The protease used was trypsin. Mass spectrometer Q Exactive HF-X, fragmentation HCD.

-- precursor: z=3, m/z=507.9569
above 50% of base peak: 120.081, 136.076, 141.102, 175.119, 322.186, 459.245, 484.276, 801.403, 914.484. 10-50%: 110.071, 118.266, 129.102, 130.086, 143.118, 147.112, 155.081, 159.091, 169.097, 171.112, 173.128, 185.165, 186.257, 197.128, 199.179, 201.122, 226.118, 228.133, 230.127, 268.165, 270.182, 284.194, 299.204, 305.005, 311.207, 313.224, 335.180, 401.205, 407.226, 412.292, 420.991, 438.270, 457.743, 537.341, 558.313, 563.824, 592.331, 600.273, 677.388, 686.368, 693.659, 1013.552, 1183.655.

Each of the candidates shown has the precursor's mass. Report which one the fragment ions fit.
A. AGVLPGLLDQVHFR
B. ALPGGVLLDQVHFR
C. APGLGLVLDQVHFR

Selected: C, APGLGLVLDQVHFR.

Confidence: 0.99
Labelled peaks:
mz,ion
110.071,immonium H
120.081,immonium F
141.102,a2
143.118,internal GL-CO
155.081,internal PG
169.097,b2
171.112,internal GL
175.119,y1
226.118,b3
228.133,internal QV
230.127,y3²⁺
268.165,internal PGL
270.182,internal GLV
284.194,internal LGL
322.186,y2
335.180,y5-NH3²⁺
401.205,y6²⁺
438.270,internal PGLGL
457.743,y7²⁺
459.245,y3
484.276,y13³⁺
537.341,internal PGLGLV
558.313,y4
563.824,y9²⁺
592.331,y10²⁺
677.388,y12²⁺
686.368,y5
801.403,y6
914.484,y7
1013.552,y8
1183.655,y10